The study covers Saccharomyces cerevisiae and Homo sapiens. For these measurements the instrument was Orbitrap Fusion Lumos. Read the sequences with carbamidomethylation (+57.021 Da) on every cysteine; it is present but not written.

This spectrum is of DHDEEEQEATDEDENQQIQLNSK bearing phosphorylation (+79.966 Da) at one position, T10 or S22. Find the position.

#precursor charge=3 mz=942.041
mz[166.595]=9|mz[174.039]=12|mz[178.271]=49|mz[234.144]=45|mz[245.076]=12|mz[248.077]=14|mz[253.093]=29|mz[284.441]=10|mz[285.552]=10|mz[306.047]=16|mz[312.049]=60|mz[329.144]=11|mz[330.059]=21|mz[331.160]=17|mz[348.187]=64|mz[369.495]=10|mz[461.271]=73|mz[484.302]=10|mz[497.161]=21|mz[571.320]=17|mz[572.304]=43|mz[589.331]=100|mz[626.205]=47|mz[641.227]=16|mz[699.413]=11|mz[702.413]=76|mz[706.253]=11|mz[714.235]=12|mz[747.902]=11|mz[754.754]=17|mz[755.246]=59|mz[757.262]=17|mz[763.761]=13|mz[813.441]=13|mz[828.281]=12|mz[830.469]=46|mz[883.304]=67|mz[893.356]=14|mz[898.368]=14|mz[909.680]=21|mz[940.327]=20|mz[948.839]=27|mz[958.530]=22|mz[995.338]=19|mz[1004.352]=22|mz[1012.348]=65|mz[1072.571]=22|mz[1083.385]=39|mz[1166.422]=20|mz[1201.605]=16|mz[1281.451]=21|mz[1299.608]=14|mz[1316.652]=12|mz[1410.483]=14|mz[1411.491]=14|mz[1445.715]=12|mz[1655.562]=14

Looking at y4 at 461.271, y5 at 589.331 and y6 at 702.413, the match is with T10, not with S22. The residue carrying it is T10: DHDEEEQEAT(ph)DEDENQQIQLNSK.

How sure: 99%
Labelled peaks:
y2	234.14
internal DE	245.08
b2	253.09
internal QEA	329.14
y3-17	331.16
y3	348.19
y4	461.27
b4	497.16
y5-18	571.32
y5-17	572.30
y5	589.33
b5	626.21
b11-98^2	641.23
y6	702.41
b6	755.25
y7-17	813.44
y7	830.47
b7	883.30
y15-17^2	898.37
b16-98^2	948.84
y8	958.53
b8	1012.35
y9	1072.57
b9	1083.39
b10-98	1166.42
y10	1201.61
b11-98	1281.45
y11-17	1299.61
y11	1316.65
b12-98	1410.48
b12-98 13C	1411.49